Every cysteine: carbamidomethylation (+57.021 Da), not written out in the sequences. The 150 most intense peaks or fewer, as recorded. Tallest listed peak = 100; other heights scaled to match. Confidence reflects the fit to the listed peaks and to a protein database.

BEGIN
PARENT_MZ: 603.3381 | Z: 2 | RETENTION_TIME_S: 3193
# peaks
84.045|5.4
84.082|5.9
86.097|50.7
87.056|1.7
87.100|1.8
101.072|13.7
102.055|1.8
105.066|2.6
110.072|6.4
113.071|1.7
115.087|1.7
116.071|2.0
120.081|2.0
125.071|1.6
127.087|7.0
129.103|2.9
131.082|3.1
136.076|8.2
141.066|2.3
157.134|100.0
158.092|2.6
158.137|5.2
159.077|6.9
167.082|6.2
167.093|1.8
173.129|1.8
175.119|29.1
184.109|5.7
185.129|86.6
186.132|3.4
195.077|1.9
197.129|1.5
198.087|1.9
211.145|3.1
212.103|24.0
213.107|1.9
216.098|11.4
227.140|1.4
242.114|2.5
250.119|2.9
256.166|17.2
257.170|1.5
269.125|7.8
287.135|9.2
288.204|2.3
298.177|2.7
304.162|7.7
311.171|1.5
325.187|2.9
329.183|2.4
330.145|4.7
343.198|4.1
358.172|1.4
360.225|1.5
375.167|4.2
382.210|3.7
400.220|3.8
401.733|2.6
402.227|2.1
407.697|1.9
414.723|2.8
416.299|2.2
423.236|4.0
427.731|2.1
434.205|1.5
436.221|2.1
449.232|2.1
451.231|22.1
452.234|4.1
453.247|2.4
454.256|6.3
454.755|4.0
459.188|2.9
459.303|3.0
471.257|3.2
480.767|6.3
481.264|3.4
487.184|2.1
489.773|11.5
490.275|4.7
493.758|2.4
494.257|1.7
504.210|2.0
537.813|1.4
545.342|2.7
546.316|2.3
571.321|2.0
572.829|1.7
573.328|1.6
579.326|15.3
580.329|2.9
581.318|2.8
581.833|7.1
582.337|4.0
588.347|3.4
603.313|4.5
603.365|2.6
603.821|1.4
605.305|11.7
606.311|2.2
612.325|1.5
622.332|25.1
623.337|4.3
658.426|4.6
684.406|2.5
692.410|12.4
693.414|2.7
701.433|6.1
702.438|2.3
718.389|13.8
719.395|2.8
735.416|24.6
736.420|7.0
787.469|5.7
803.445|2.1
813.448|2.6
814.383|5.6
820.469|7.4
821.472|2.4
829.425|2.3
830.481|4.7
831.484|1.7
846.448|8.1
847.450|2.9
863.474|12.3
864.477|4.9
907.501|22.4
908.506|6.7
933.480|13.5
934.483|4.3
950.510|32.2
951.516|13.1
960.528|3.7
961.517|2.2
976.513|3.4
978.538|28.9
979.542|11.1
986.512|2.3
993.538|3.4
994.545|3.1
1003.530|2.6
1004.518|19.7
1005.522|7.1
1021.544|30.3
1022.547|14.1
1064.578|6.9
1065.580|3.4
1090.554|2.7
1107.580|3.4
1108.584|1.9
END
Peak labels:
* 175.119 = y1 +R
* 304.162 = y2 +E
* 451.231 = y3 +F
* 622.332 = y4 +K[Carbamyl]
* 735.416 = y5 +I
* 863.474 = y6 +Q
* 950.510 = y7 +S
* 1021.544 = y8 +A
* 185.129 = b2 +AL
* 256.166 = b3 +A
* 343.198 = b4 +S
* 471.257 = b5 +Q
* 158.092 = y1-NH3
* 287.135 = y2-NH3
* 434.205 = y3-NH3
* 605.305 = y4-NH3
* 718.389 = y5-NH3
* 846.448 = y6-NH3
* 423.236 = y6-H2O++
* 933.480 = y7-NH3
* 1003.530 = y8-H2O
* 1004.518 = y8-NH3
* 325.187 = b4-H2O
* 453.247 = b5-H2O
* 157.134 = a2
* 131.082 = int. AS-CO
* 141.066 = int. AS-H2O
* 159.077 = int. AS
* 198.087 = int. SQ-H2O
* 216.098 = int. SQ
* 311.171 = int. SQI-H2O
* 329.183 = int. SQI
* 400.220 = int. LASQ
* 84.045 = imm(E-H2O)
* 86.097 = imm(L/I)
* 101.072 = imm(Q)
* 102.055 = imm(E)
* 120.081 = imm(F)
* 87.100 = imm(L/I) M+1
* 158.137 = a2 M+1
* 186.132 = b2 M+1
* 257.170 = b3 M+1
* 452.234 = y3 M+1
* 606.311 = y4-NH3 M+1
* 623.337 = y4 M+1
* 719.395 = y5-NH3 M+1
* 736.420 = y5 M+1
* 847.450 = y6-NH3 M+1
* 864.477 = y6 M+1
* 934.483 = y7-NH3 M+1
* 951.516 = y7 M+1
* 1005.522 = y8-NH3 M+1
* 1022.547 = y8 M+1
Proposed sequence: ALASQIK[Carbamyl]FER, 90%
Elemental formula: C53H88N16O16
Matched intensity: 61%
Protein: Phosphoribosylformylglycinamidine cyclo-ligase (purM, Q6LXU3)
Taxon: Methanococcus maripaludis
Precursor neutral mass: 1204.662 Da

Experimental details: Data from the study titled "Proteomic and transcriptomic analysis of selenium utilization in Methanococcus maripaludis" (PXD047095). organism=Methanococcus maripaludis. Experimental condition: strain: JJ (DSM 2067); genome: CP026606; material: cells; medium: McSe medium. The peptides come from proteins digested with trypsin. The spectra come from Q Exactive, and fragmentation was by HCD.